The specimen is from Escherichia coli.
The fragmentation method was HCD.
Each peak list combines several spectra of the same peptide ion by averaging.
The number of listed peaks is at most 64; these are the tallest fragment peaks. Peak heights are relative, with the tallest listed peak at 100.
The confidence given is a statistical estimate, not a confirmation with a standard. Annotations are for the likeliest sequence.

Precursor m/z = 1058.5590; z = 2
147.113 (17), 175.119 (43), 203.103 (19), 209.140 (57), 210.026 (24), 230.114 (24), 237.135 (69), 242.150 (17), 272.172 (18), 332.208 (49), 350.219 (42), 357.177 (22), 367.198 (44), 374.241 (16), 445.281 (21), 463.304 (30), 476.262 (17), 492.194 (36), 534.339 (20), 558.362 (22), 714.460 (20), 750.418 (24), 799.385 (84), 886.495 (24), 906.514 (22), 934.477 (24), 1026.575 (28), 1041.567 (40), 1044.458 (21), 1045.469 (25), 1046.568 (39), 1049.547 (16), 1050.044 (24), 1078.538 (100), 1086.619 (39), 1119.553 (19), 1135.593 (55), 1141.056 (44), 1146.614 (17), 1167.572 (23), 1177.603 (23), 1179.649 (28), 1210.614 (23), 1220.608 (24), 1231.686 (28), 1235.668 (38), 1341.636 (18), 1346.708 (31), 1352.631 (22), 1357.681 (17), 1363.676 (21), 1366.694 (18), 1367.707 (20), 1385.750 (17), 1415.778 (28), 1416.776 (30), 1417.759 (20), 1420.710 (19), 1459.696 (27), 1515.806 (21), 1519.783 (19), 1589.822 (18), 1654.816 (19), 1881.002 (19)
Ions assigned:
m/z 147.11: y1
m/z 209.14: a2
m/z 237.14: b2
m/z 332.21: b3-H2O
m/z 350.22: b3
m/z 374.24: y3
m/z 445.28: y4
m/z 463.30: b4
m/z 534.34: b5
m/z 558.36: y5
m/z 714.46: y7
m/z 750.42: b7
m/z 906.51: b9
m/z 1026.58: p-CH4SO 2+
m/z 1049.55: p-H2O 2+
m/z 1050.04: p-NH3 2+
m/z 1146.61: y11-CH4SO
m/z 1210.61: y11
m/z 1366.69: y13
m/z 1367.71: y13 13C
m/z 1459.70: b14
m/z 1589.82: y16-CH4SO
Potential peptides: {"HVLIATDGVFSM[Oxidation]DGVIANLK": "confident"}
Chemical formula: C94H154N24O29S
Explained intensity: 33%
Protein match: 2-amino-3-ketobutyrate coenzyme A ligase (kbl, P0AB77)